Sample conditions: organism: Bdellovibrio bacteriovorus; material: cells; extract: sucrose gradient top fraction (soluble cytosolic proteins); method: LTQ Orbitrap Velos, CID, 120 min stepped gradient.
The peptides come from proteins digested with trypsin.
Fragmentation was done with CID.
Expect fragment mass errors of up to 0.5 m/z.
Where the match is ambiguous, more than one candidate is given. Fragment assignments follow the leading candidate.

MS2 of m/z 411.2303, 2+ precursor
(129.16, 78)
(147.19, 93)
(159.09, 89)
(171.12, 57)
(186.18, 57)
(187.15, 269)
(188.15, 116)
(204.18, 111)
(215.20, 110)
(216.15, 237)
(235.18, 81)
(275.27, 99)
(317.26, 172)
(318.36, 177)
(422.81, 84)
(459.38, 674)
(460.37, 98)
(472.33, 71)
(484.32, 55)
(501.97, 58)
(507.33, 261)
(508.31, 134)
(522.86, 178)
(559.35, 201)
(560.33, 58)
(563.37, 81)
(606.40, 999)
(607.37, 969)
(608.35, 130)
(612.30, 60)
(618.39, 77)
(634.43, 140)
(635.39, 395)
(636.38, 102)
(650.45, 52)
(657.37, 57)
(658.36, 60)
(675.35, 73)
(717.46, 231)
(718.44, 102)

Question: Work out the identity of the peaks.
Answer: {"y1 +K": 147.19, "y2 +G": 204.18, "y3 +A": 275.27, "y5 +IA": 459.38, "y6 +F": 606.40, "b2 +NT": 216.15, "b6": 618.39, "b7 +G": 675.35, "y1-18": 129.16, "y2-18": 186.18, "y2-17": 187.15, "b7-18": 657.37, "b7-17": 658.36, "y5 isotope": 460.37}

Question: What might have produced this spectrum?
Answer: NTFIAAGK
Reliability: 0.98